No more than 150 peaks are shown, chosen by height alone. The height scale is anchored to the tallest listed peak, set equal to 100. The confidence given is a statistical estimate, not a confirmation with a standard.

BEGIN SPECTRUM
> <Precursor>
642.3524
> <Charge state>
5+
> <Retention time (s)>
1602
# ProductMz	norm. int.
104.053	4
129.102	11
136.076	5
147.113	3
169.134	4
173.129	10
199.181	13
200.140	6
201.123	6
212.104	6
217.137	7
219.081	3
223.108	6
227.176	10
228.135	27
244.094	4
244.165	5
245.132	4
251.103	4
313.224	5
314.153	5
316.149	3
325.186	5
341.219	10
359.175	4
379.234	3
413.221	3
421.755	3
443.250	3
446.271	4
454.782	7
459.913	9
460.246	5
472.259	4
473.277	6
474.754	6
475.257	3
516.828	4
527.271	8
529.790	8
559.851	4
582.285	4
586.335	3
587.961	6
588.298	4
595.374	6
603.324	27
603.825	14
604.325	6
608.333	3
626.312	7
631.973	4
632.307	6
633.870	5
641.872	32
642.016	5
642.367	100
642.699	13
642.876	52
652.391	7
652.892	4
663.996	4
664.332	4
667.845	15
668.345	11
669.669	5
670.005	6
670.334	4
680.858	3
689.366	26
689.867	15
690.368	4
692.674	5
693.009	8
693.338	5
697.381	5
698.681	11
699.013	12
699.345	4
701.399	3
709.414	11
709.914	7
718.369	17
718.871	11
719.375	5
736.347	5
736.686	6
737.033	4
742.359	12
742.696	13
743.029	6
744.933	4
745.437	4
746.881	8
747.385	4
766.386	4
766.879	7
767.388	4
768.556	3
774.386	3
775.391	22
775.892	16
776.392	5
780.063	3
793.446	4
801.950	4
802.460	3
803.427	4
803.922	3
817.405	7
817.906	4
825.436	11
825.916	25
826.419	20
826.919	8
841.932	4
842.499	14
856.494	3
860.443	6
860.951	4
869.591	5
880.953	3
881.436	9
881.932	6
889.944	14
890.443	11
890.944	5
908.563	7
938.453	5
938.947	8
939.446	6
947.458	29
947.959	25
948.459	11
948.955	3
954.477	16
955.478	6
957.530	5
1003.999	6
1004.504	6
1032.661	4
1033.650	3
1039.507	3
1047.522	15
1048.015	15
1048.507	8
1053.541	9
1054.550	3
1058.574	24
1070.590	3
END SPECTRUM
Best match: KLKPELAQPIANNANLDPNLVEGAAVNHTR (99%)
Error: +3.0 ppm
Explained intensity: 19%
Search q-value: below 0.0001
Protein: DNA 3'-5' helicase (Celly_2771, F0RB11)
Position in protein: 704-733
Annotation: internal PNL 325.186, y3 413.221, b8-NH3++ 446.271, b8++ 454.782, y13+++ 459.913, y13+++ 13C 460.246, b13+++ 473.277, y4 527.271, b10++ 559.851, b11++ 595.374, y5-H2O 608.333, b12++ 652.391, b12++ 13C 652.892, y13-NH3++ 680.858, y13++ 689.366, y13++ 13C 689.867, y13++ 13C2 690.368, y6 697.381, b13++ 709.414, b13++ 13C 709.914, b14++ 744.933, b14++ 13C 745.437, y14++ 746.881, y14++ 13C 747.385, b15-NH3++ 793.446, b15++ 801.950, y15++ 803.427, y15++ 13C 803.922, y8 825.436, y16++ 860.443, y16++ 13C 860.951, b8 908.563, y9 954.477, y9 13C 955.478, y10 1053.541, y10 13C 1054.550

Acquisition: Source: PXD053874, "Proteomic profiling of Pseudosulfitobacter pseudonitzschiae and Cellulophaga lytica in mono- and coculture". Species listed for the study: Cellulophaga lytica and Pseudosulfitobacter pseudonitzschiae. Recorded for this sample: material: cells from agar colonies; medium: RMAR agar (1.2% agar). Proteolysis: trypsin. For these measurements the instrument was Orbitrap Exploris 480 and fragmentation was done by HCD.